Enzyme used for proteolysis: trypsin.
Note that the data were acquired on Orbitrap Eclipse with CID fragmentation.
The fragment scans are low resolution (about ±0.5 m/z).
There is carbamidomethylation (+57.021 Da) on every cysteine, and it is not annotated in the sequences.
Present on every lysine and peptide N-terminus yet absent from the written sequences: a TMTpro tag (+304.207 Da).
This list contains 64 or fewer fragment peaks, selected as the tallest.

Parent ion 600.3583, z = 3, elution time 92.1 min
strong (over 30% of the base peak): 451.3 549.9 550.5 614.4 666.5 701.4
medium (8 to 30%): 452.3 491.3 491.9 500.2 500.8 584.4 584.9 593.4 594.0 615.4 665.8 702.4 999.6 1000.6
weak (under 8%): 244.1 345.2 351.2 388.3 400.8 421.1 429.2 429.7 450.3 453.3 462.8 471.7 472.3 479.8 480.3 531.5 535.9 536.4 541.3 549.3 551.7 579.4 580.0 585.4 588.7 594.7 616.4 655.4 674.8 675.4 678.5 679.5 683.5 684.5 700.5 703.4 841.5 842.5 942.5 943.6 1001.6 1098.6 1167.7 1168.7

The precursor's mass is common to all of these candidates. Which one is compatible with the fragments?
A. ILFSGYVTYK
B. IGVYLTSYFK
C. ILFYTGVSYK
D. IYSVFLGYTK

Select C (ILFYTGVSYK). Totals of matched b and y ions: 4 for A, 2 for B, 13 for C and 1 for D.

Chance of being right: 99%
Fragment annotation:
* 451.3 = y1
* 549.9 = b7++
* 701.4 = y3
* 614.4 = y2
* 702.4 = y3 13C
* 665.8 = b9-H2O++
* 615.4 = y2 13C
* 491.3 = b6-H2O++
* 452.3 = y1 13C
* 500.2 = b6++
* 584.4 = b8-H2O++
* 999.6 = b6
* 593.4 = b8++
* 841.5 = b4
* 942.5 = b5
* 678.5 = b3
* 1167.7 = b8-H2O
* 683.5 = y3-H2O
* 429.2 = y5++
* 479.8 = y6++
* 531.5 = b2
* 679.5 = b3 13C
* 400.8 = y4++
* 1098.6 = b7